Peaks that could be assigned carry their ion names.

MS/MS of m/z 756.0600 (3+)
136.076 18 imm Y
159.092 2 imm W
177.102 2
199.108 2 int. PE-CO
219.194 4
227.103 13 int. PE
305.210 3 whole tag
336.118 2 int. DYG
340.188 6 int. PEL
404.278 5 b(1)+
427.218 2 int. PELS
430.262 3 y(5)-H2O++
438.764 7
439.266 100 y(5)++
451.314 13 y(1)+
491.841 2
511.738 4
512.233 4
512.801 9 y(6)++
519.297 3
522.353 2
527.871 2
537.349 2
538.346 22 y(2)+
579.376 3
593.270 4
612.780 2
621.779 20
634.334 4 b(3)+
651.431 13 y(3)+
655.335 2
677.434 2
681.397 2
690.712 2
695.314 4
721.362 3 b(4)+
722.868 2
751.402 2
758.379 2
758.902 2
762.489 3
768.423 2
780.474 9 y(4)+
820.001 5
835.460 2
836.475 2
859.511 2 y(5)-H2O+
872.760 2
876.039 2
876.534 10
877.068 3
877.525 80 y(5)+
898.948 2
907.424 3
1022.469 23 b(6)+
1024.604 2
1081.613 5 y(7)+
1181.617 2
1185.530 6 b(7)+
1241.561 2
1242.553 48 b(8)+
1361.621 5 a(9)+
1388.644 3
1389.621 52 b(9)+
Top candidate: [iTRAQ8plex]-VDDSWDYGFPELSK[iTRAQ8plex] [high]
Formula: C90[13C]14H152N22[15N]2O32
Calculated mass: 2265.1415 Da
Precursor mass error: +7.4 ppm
Matched intensity: 79%
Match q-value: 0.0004
Protein match: Semialdehyde dehydrogenase NAD-binding domain-containing protein (PHATR_36913, B5Y408)
Observed mass: 2265.158 Da
Order not shown by the fragments: W5-D6

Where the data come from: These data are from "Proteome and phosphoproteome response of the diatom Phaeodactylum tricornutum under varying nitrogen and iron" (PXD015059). Source species: Phaeodactylum tricornutum. Experimental condition: material: cells. Protease: trypsin. Measurements were performed with LTQ Orbitrap Velos as the instrument.